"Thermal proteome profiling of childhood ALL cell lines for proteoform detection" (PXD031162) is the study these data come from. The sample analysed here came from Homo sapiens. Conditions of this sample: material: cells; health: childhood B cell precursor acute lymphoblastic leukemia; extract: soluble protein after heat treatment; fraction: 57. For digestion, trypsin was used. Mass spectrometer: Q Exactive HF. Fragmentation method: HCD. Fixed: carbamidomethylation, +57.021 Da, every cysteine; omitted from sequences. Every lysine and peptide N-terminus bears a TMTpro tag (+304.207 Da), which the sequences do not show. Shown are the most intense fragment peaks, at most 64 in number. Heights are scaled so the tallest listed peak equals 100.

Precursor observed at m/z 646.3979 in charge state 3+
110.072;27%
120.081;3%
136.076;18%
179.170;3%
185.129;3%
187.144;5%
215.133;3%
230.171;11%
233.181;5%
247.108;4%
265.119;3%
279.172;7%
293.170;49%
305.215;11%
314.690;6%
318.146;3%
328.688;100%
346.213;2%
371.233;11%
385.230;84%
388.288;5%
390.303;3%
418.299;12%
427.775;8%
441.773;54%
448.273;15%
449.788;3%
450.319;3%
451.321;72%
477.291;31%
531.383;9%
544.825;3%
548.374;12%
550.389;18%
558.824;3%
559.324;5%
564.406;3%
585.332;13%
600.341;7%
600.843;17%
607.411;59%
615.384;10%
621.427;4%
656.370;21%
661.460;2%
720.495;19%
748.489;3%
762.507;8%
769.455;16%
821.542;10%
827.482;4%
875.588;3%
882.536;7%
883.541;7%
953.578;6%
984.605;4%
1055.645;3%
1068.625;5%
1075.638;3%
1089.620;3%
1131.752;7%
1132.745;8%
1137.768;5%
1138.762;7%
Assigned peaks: 451.321 y1+ | 550.389 y2+ | 607.411 y3+ | 720.495 y4+ | 821.542 y5+ | 984.605 y6+ | 1055.645 y7+ | 448.273 b1+ | 585.332 b2+ | 293.170 b2++ | 656.370 b3+ | 328.688 b3++ | 769.455 b4+ | 385.230 b4++ | 882.536 b5+ | 441.773 b5++ | 953.578 b6+ | 477.291 b6++ | 558.824 b7++ | 600.341 b8-H2O++ | 185.129 internal AL | 247.108 internal YT-H2O | 265.119 internal YT | 110.072 imm(H) | 136.076 imm(Y) | 305.215 cleaved tag | 883.541 b5+ 13C
Call: E[+14.0157]HALLAYTLGVK (confidence 0.90)
PTMs: methylation on E1 | Precursor mass error: +3.9 ppm | Matched intensity: 76% | Backbone bonds with an ion: 11 of 11 | Precursor neutral mass: 1936.172 Da | Residues the ladder does not order: none